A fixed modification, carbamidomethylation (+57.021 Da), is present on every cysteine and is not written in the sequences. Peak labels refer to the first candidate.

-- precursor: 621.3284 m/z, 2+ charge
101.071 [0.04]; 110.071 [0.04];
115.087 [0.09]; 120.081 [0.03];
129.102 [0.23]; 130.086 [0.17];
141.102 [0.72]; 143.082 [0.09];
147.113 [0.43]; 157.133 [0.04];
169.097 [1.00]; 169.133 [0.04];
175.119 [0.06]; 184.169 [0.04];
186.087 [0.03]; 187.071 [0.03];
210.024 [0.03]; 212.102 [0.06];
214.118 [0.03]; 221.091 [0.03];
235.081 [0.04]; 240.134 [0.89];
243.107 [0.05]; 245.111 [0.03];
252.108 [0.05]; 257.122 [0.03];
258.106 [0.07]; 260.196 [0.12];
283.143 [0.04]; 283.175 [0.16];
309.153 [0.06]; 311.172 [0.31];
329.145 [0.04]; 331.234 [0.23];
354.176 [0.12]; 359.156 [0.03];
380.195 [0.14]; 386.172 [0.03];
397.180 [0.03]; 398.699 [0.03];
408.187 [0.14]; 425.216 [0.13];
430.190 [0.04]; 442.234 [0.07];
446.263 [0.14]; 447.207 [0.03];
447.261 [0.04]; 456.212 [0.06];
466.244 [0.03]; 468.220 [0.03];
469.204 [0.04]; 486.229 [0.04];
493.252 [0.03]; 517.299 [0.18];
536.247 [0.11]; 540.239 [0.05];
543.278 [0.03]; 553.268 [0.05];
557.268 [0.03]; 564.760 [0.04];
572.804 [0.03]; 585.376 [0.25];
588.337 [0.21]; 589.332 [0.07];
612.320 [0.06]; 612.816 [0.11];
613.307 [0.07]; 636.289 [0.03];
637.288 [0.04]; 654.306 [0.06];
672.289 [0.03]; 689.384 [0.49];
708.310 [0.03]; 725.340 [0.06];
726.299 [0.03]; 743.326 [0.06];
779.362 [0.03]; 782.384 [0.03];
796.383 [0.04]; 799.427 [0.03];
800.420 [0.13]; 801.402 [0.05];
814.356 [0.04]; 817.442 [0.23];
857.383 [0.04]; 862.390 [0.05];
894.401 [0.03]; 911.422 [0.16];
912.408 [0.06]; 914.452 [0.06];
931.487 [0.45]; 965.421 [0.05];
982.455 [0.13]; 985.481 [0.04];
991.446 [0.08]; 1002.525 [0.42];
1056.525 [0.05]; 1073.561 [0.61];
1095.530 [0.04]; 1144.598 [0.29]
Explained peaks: 101.071 imm. Q, 115.087 int AA-CO, 129.102 y1-H2O, 130.086 y1-NH3, 141.102 a2, 143.082 int AA, 147.113 y1, 169.097 b2, 186.087 int AN, 187.071 int AD, 214.118 int AAA, 240.134 b3, 243.107 int NQ, 260.196 y2, 283.175 a4, 311.172 b4, 329.145 int AADA, 331.234 y3, 359.156 int TAAD, 408.187 b5-NH3, 425.216 b5, 446.263 y4, 466.244 y9++, 493.252 y10-NH3++, 517.299 y5, 536.247 b6-NH3, 553.268 b6, 572.804 y12++, 588.337 y6, 612.320 precursor-H2O++, 612.816 precursor-NH3++, 637.288 b7-NH3, 689.384 y7, 779.362 b9-NH3, 799.427 y8-H2O, 800.420 y8-NH3, 817.442 y8, 894.401 b10-NH3, 911.422 b10, 914.452 y9-NH3, 931.487 y9, 965.421 b11-NH3, 982.455 b11, 1002.525 y10, 1056.525 y11-NH3, 1073.561 y11, 1095.530 b12, 1144.598 y12
Putative IDs:
1. PAAANQTAADAIK (99%)
PTMs: none | Elemental formula: C52H88N16O19 | Calculated monoisotopic mass: 1240.6412 Da | Precursor error: +0.9 ppm | Intensity explained: 77% | Cleavages seen: 12 of 12 | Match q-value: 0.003 | Species: Burkholderia thailandensis

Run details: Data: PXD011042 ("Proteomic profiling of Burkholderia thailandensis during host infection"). The study covers Homo sapiens and Burkholderia thailandensis. The study applies BONCAT labelling (azidonorleucine incorporated through an engineered methionyl-tRNA synthetase, then biotin click chemistry and streptavidin enrichment) to Burkholderia thailandensis. It profiles the bacterial proteome during infection of A549 human lung epithelial cells and compares it with bacterial monoculture in LB. Input lysates and enriched eluates were analysed, with three biological replicates per condition for the quantitative comparison. The sample: extract: total lysate (input); fraction: gel band 10. The peptides result from digestion with trypsin. The mass spectrometer was Q Exactive.